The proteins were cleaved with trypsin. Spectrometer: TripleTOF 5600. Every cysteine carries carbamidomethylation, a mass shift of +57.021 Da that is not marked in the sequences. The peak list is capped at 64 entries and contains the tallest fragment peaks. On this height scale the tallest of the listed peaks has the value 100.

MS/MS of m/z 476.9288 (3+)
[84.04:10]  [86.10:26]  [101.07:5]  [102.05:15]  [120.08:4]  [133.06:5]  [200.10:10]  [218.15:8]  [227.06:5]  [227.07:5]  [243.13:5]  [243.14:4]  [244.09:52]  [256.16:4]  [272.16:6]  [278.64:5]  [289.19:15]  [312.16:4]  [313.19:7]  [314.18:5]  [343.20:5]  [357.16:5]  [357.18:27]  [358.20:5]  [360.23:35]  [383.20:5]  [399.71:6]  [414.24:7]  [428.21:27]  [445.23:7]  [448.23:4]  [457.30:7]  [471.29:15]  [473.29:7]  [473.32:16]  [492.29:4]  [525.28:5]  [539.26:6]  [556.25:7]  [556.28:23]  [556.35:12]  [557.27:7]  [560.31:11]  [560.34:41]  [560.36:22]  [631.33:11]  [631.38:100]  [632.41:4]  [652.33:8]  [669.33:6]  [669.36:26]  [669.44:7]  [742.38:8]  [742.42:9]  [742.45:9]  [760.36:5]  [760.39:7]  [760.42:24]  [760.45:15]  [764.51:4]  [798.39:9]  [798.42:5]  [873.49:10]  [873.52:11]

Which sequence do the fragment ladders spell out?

Precursor m/z 476.9288, charge 3+, neutral mass 1427.765 Da.

y series, C-terminal residue first, counted from water plus a proton (19.018):
y2 218.15: +199.13 = perhaps A + K (order unknown)
y3 289.19: +71.04 = A
y4 360.23: +71.04 = A
y5 473.32: +113.09 = L/I
y6 560.34: +87.02 = S
y7 631.38: +71.04 = A
y8 760.42: +129.04 = E
y9 873.49: +113.07 = L/I
Whole peptide (MH+) minus the last y ion: 555.28 = residues left unassigned

b ions: N-terminus first, starting mass one proton (1.007):
b2 244.09: +243.08 = perhaps D + Q, or E + N, or G + W (order unknown)
b3 357.18: +113.09 = L/I
b4 428.21: +71.03 = A
b5 556.28: +128.07 = Q
b6 669.36: +113.08 = L/I
b7 798.39: +129.03 = E

These steps get as far as [243.08]LAQLEASLAA[199.13], leaving the gaps open. Any L could be I.

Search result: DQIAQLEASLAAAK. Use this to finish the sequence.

243.08 = DQ (calculated 243.086)
199.13 = AK (calculated 199.132)
Its calculated mass is 1427.762 Da, and the precursor gives 1427.765.

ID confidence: secure
Peaks accounted for:
84.04,imm. E-H2O
86.10,imm. L/I
218.15,y2
227.07,b2-NH3
244.09,b2
272.16,y3-NH3
289.19,y3
343.20,y4-NH3
357.18,b3
358.20,y11+++
360.23,y4
428.21,b4
473.32,y5
492.29,y10-H2O++
556.28,b5
560.34,y6
631.38,y7
652.33,b6-NH3
669.36,b6
742.42,y8-H2O
760.42,y8
798.39,b7
873.49,y9